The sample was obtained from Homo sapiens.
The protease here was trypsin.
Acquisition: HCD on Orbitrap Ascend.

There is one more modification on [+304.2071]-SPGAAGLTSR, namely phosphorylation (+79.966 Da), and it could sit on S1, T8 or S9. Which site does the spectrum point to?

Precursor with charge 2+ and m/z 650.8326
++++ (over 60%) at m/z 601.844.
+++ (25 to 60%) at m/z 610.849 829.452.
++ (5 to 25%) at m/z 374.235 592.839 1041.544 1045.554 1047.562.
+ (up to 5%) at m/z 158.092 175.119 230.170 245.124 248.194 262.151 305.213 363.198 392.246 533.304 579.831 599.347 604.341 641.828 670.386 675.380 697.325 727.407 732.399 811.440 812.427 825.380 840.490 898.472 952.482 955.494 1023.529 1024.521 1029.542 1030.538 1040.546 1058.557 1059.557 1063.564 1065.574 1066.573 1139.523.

The site turns out to be S1: [+304.2071]-S[+79.9663]PGAAGLTSR. Modification at S1 explains y_5 at 533.304, y_6 at 604.341 and y_9 at 829.452; modification at T8 does not. A modification at S1 accounts for y_5 at 533.304, y_6 at 604.341 and y_9 at 829.452, whereas one at S9 does not.

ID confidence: 99%
Assigned peaks: 158.092 (y_1-NH3); 175.119 (y_1); 245.124 (y_2-NH3); 262.151 (y_2); 305.213 (cleaved tag); 363.198 (y_3); 533.304 (y_5); 599.347 (b_4-H3PO4); 601.844 (p-H3PO4^2+); 604.341 (y_6); 641.828 (p-H2O^2+); 670.386 (b_5-H3PO4); 675.380 (y_7); 697.325 (b_4); 727.407 (b_6-H3PO4); 732.399 (y_8); 811.440 (y_9-H2O); 812.427 (y_9-NH3); 825.380 (b_6); 829.452 (y_9); 840.490 (b_7-H3PO4)